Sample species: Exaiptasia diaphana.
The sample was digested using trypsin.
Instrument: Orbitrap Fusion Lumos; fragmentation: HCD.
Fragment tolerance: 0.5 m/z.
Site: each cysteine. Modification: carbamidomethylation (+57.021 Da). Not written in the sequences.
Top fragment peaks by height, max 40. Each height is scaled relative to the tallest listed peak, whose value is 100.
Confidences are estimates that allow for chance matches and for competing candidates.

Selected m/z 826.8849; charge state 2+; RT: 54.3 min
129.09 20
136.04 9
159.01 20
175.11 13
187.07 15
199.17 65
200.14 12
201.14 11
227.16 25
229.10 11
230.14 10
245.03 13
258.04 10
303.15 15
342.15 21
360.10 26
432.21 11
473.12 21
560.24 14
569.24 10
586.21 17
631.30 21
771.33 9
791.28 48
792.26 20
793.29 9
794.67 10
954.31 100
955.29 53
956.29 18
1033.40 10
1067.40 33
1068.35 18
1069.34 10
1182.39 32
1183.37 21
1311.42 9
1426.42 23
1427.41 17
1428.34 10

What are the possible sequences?
1) LIDEDIYCAQEGAR (confidence 99%)

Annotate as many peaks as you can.
imm. Y: 136.04
y1: 175.11
a2: 199.17
b2: 227.16
y2-NH3: 229.10
y3: 303.15
b3: 342.15
y4: 432.21
y5: 560.24
b5-NH3: 569.24
b5: 586.21
y6: 631.30
y7: 791.28
y7 isotope: 792.26
y8: 954.31
y8 isotope: 955.29
y9: 1067.40
y9 isotope: 1068.35
y10: 1182.39
y10 isotope: 1183.37
y11: 1311.42
y12: 1426.42
y12 isotope: 1427.41

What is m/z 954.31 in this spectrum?
For m/z 954.31, the assignment is y8: the last 8 residues (YCAQEGAR), charge 1+.